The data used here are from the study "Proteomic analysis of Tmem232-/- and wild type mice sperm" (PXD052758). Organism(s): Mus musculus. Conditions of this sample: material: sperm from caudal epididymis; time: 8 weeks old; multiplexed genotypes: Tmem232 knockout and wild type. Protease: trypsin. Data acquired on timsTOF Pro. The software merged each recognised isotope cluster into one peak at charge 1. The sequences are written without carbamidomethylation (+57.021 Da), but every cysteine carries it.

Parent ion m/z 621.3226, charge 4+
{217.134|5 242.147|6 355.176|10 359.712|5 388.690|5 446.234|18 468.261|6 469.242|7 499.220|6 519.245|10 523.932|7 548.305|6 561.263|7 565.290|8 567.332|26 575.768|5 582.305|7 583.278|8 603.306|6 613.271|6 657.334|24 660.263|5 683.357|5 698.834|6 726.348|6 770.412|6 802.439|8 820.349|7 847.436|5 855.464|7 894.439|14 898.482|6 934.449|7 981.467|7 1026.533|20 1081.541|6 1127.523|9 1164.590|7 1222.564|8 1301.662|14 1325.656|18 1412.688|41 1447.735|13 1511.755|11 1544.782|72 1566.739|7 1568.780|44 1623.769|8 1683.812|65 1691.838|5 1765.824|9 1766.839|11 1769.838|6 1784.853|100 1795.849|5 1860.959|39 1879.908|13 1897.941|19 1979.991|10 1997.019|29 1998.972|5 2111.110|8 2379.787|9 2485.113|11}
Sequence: QLMIVITDGVSHDRDKLDEAAR, confident, 99%
Precursor error: -1.3 ppm | Share of listed intensity explained: 50% | Cleavages seen: 12 of 21 | Protein match: Collagen alpha-5(VI) chain (Col6a5, A6H584) | Organism: Mus musculus | Neutral mass: 2481.261 Da | Order taken from the database: Q1-L2, M3-I4, H12-D15, K16-L17, E19-R22
Ions assigned: 446.23 y4+, 561.26 y5+ +D, 802.44 y7+ +KL, 1325.66 y11+, 1412.69 y12+ +S, 1511.76 y13+ +V, 1568.78 y14+ +G, 1683.81 y15+ +D, 1784.85 y16+ +T, 1897.94 y17+ +I, 1997.02 y18+ +V, 242.15 b2+ +QL, 1766.84 y16-H2O+, 1879.91 y17-H2O+, 1979.99 y18-NH3+, 355.18 b3-H2O+, 468.26 b4-H2O+, 469.24 b4-NH3+, 567.33 b5-H2O+